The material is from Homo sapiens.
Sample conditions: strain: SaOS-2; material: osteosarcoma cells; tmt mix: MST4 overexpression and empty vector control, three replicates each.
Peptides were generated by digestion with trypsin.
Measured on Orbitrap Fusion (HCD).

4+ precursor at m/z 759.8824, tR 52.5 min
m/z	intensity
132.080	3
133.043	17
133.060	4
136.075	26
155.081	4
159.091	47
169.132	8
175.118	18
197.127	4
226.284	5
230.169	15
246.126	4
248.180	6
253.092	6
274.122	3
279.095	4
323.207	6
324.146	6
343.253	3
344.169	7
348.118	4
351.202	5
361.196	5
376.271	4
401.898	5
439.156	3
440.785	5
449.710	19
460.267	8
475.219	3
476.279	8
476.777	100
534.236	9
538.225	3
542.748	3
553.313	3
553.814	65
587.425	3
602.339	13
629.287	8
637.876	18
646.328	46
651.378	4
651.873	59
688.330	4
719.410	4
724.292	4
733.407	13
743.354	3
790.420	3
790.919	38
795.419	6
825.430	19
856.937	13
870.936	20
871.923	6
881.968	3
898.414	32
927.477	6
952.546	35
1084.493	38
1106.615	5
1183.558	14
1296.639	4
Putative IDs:
- [TMT6plex]-K[TMT6plex]YSDPGPVYDC[Carbamidomethyl]LVWHDGEVWR, 99%
Mods: a TMT 6/10/11-plex tag on the N-terminus, a TMT 6/10/11-plex tag on K1 and carbamidomethylation on C11
Formula: C134[13C]8H204N32[15N]2O38S
Monoisotopic mass: 3035.5006 Da
Precursor mass error: -0.0 ppm
Explained intensity: 83%
Cleavages seen: 15 of 20
Precursor neutral mass: 3035.500 Da
Residues whose order the peaks leave open: Y2-D4, P5-G6, H15-D16, G17-E18
Annotated peaks: y1 (175.118), y2 (361.196), y3 (460.267), y5 (646.328), y7 (898.414), y7^2 (449.710), y8 (1084.493), y8^2 (542.748), y9 (1183.558), y10 (1296.639), b1 (587.425), b4 (952.546), b4^2 (476.777), b6 (1106.615), b6^2 (553.814), b7^2 (602.339), b8^2 (651.873), b9^2 (733.407), b10^2 (790.919), b11^2 (870.936), b12^2 (927.477), y2-NH3 (344.169), y8-NH3^2 (534.236), PG internal (155.081), PV-CO internal (169.132), PV internal (197.127), C[Carbamidomethyl]L-CO internal (246.126), HD internal (253.092), C[Carbamidomethyl]L internal (274.122), YD internal (279.095), WH internal (324.146), PGPV internal (351.202), HDGE internal (439.156), PVYD internal (475.219), PGPVYD internal (629.287), imm(C(cam)) (133.043), imm(Y) (136.075), imm(W) (159.091), whole tag (230.169)